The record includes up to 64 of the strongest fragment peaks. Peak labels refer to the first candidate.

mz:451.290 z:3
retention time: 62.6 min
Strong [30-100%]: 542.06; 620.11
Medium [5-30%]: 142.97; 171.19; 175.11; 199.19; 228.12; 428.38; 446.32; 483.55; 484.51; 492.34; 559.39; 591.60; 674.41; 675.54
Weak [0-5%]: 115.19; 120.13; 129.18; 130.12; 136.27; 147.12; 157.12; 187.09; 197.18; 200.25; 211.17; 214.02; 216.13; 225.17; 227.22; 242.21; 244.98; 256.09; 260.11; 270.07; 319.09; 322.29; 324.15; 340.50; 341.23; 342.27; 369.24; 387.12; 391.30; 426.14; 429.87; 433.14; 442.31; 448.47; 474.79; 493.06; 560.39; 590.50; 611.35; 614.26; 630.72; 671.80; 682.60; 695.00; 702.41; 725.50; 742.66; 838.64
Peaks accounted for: 175.11 is y1 +R, 614.26 is y5, 492.34 is y9^2, 542.06 is y10^2 +V, 591.60 is y11^2 +V, 620.11 is y12^2 +G, 171.19 is b2 +IG, 270.07 is b3 +V, 369.24 is b4 +V
Match: IGVVQIAGLVARR (prob. 99%)
Modifications: none
Elemental formula: C60H110N20O15
Calculated mass: 1350.8460 Da
Explained intensity: 47%
Taxon: Methylorubrum extorquens
Order not shown by the fragments: Q5-G8, L9-R12

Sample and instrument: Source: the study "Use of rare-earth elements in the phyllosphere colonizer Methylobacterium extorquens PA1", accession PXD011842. Species of origin: Methylorubrum extorquens PA1. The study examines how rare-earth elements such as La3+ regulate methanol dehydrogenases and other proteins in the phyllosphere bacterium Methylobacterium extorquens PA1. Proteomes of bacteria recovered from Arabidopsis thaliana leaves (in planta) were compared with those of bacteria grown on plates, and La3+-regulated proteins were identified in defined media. Conditions of this sample: strain: PA1; material: bacterial cells. Digestion enzyme: trypsin. Peptides were fragmented with HCD and the spectra were recorded on Orbitrap Fusion. Fragment m/z values are accurate only to about 0.5.